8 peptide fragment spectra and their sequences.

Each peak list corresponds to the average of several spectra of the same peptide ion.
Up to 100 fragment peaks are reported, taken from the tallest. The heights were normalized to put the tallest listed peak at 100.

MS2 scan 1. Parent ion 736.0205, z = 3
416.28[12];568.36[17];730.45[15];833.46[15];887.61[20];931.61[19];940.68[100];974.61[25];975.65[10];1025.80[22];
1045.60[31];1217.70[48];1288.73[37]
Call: GVGISDGSSSAAGDASASKPEEVK (90%)
Elemental formula: C89H148N26O39
Monoisotopic mass: 2205.0397 Da
Identified fragments:
568.36,b7-H2O
887.61,y8
931.61,y20-H2O++
940.68,y20++
974.61,y9
975.65,y9 13C
1025.80,y22++
1045.60,y10
1217.70,y12
1288.73,y13

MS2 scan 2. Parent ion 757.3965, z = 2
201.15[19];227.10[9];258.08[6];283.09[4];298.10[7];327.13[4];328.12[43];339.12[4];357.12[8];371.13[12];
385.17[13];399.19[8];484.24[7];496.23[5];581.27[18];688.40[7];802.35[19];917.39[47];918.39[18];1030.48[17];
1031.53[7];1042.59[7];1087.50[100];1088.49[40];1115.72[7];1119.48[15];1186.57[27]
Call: IDVVGIDDVDNLAR (90%)
Elemental formula: C64H108N18O24
Monoisotopic mass: 1512.7784 Da
Identified fragments:
201.15,a2
328.12,b3
399.19,a4
484.24,b5
802.35,y7
917.39,y8
918.39,y8 13C
1030.48,y9
1031.53,y9 13C
1087.50,y10
1088.49,y10 13C
1186.57,y11

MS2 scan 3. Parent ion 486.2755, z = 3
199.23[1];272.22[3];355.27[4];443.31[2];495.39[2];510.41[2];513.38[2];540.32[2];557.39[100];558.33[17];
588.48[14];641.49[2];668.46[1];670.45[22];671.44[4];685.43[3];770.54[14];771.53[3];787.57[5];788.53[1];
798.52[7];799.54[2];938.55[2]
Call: GRLDDIQASLLQK (90%)
Elemental formula: C62H109N19O21
Monoisotopic mass: 1455.8045 Da
Identified fragments:
557.39,b5
558.33,b5 13C
588.48,y5
641.49,y6-H2O
670.45,b6
671.44,b6 13C
770.54,y7-NH3 or a7
787.57,y7
788.53,y7 13C
798.52,b7
799.54,b7 13C

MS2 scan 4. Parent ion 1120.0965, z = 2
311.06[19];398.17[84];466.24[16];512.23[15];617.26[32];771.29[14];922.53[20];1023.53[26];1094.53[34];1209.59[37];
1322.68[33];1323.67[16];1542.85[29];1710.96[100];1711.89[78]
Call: IQSSLPAGYLDATTLADYLVK (90%)
Elemental formula: C102H163N23O33
Monoisotopic mass: 2238.1784 Da
Identified fragments:
311.06,b3-H2O
398.17,b4-H2O
512.23,b5-NH3
922.53,y8
1023.53,y9
1094.53,y10
1209.59,y11
1322.68,y12
1323.67,y12 13C
1542.85,y14
1710.96,y16
1711.89,y16 13C

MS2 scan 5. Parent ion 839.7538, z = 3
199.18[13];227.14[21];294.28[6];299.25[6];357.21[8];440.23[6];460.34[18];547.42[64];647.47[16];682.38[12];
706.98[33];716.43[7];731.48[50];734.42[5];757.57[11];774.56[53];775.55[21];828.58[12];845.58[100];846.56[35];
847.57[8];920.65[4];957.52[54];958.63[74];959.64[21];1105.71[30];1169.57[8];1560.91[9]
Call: KLDTSADPEPDNEFLAQVSVVSR (99%)
Elemental formula: C108H173N29O40
Monoisotopic mass: 2516.2395 Da
Identified fragments:
357.21,b3
440.23,b4-H2O
460.34,y4
547.42,y5
706.98,b13++
731.48,b7
757.57,y7-NH3
774.56,y7
775.55,y7 13C
845.58,y8
846.56,y8 13C
957.52,b9
958.63,y9
959.64,y9 13C
1105.71,y10
1169.57,b11
1560.91,y14

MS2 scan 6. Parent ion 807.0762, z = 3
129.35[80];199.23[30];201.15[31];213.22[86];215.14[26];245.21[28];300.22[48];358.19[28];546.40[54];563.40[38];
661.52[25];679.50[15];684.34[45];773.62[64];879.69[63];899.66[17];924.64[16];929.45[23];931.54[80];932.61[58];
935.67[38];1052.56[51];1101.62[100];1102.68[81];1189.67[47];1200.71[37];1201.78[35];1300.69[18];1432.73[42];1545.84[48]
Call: IVSAYQLVLDQHFDEDTALNK (90%)
Elemental formula: C108H167N27O36
Monoisotopic mass: 2418.2067 Da
Identified fragments:
213.22,b2
300.22,b3
546.40,y5
661.52,y6
684.34,b12++
773.62,y13++
879.69,y15++
1052.56,y9
1189.67,y10
1300.69,y11-NH3
1432.73,y12
1545.84,y13

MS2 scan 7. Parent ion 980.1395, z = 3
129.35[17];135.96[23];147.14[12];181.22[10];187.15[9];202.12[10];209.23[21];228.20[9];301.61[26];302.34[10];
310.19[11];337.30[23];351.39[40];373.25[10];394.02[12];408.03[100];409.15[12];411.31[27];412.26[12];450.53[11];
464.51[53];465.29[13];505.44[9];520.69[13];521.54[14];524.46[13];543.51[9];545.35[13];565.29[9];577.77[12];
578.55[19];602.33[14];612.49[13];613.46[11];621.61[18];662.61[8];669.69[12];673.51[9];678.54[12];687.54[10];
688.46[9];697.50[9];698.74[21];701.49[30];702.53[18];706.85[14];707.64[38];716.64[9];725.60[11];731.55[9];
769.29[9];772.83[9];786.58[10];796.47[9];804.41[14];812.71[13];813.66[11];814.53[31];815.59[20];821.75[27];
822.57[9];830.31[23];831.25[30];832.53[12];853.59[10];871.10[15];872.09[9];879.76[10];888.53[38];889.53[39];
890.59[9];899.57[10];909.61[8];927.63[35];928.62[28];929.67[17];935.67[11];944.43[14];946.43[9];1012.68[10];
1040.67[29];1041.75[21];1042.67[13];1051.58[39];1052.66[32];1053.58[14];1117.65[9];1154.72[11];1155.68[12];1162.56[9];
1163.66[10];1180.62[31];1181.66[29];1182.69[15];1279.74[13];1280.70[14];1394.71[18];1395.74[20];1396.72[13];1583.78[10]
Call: HAGAAHGVLLLNSN[Deamidated]GMDVEYGGSYLTYK (90%); else HAGAAHGVLLLN[Deamidated]SNGMDVEYGGSYLTYK (5%)
The peaks do not settle the modification site.
Elemental formula: C130H196N34O42S
Monoisotopic mass: 2937.3967 Da
Identified fragments, assuming the first:
147.14,y1
181.22,a2
209.23,b2
310.19,y2
337.30,b4
351.39,b8++
408.03,b9++
411.31,y3
464.51,b10++
524.46,y4
545.35,b6
602.33,b7
621.61,b13++
687.54,y5
701.49,b8
707.64,b15++
796.47,b9-H2O
814.53,b9
815.59,b9 13C
888.53,y8
899.57,a10
909.61,b10-H2O
927.63,b10
935.67,b19-H2O++
1012.68,a11
1040.67,b11
1041.75,b11 13C
1051.58,y9
1052.66,y9 13C
1117.65,b23-H2O++
1154.72,b12
1180.62,y10
1181.66,y10 13C
1279.74,y11
1394.71,y12

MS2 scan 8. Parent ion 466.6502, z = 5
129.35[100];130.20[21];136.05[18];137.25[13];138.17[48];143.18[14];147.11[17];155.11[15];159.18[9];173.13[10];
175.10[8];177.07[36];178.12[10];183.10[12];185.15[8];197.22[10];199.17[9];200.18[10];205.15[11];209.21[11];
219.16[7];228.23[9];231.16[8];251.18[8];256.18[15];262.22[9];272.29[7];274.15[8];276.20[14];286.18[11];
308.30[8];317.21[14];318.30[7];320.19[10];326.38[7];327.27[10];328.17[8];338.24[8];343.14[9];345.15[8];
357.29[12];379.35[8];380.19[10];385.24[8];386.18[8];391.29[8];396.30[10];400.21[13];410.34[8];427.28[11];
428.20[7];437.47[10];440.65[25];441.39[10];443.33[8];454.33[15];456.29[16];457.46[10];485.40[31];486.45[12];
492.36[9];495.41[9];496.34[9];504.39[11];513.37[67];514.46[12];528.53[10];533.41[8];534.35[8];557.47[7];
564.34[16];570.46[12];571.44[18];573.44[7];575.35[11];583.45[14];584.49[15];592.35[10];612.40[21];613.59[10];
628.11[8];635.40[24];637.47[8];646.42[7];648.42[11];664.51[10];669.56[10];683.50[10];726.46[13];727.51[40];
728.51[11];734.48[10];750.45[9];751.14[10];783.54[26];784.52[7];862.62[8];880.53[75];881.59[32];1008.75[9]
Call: KVDGLVAM[Oxidation]GDTAFKPSLEHAVK (99%)
Elemental formula: C103H169N27O32S
Monoisotopic mass: 2328.2148 Da
Identified fragments:
147.11,y1
200.18,a2
228.23,b2 or y2-H2O
317.21,y3
400.21,b4
443.33,y12+++
454.33,y4
485.40,a5
513.37,b5
514.46,b5 13C
573.44,y16+++
583.45,y5
612.40,b6
613.59,b6 13C
664.51,y12++
683.50,b7
750.45,y14++
783.54,y7
784.52,y7 13C
880.53,y8
881.59,y8 13C
1008.75,y9

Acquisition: The sample was obtained from Zea mays. Peptide fragmentation: HCD. Expect fragment mass errors of up to 0.5 m/z.